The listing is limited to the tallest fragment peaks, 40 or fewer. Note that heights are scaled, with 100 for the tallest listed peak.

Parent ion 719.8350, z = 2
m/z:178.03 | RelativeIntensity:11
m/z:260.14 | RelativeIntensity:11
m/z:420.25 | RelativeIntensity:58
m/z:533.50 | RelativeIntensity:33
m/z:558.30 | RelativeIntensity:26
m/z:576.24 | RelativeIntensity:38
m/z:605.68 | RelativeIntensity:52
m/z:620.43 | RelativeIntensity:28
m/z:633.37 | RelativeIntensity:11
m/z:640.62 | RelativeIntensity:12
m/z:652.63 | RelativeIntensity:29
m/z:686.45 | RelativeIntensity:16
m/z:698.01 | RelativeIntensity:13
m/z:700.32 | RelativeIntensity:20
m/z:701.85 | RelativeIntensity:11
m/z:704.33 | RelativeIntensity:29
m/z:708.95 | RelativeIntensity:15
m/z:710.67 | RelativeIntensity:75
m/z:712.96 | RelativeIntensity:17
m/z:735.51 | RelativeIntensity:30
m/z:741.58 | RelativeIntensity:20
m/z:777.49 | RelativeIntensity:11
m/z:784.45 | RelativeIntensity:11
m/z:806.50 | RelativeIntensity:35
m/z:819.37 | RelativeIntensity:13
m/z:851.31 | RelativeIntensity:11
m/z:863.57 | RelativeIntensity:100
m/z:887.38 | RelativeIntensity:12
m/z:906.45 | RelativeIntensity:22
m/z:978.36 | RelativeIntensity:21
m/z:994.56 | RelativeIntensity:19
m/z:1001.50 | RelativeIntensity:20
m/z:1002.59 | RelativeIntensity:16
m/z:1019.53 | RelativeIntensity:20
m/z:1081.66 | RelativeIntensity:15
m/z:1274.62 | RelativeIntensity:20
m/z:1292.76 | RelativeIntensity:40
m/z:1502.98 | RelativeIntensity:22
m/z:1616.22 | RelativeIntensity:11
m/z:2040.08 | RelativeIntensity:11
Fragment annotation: y8 (863.57), parent-H2O++ (710.67), y3 (420.25), y11++ (605.68), b12 (1292.76), b5 (576.24), y7 (806.50), y4 (533.50), y6 (735.51), b7 (704.33), y5 (620.43), b5-H2O (558.30), b9 (906.45), b10-H2O (1001.50), b12-H2O (1274.62), b10 (1019.53), y9 (994.56), b10-H2O isotope (1002.59), b7-H2O (686.45), y10 (1081.66), b8 (819.37), y2 (260.14), b6 (633.37)
Rank 1: DLESMGADSIC[Carbamidomethyl]IK
Confidence: 0.99
Modified residues: carbamidomethylation on C11; Formula: C58H99N15O23S2; Calculated mass: 1437.6480 Da; Error: +5.2 ppm; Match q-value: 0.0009; Organism: Desulfonema limicola

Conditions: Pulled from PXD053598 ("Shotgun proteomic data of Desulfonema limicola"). Organism of origin: Desulfonema limicola str. Jadebusen. Experimental condition: strain: Jadebusen; material: cells; extract: whole-cell urea/thiourea lysate, tryptic in-solution digest (shotgun). Protease used: trypsin. Spectrometer: Bruker Daltonics amaZon series. MS2 resolution: low (0.5 m/z tolerance).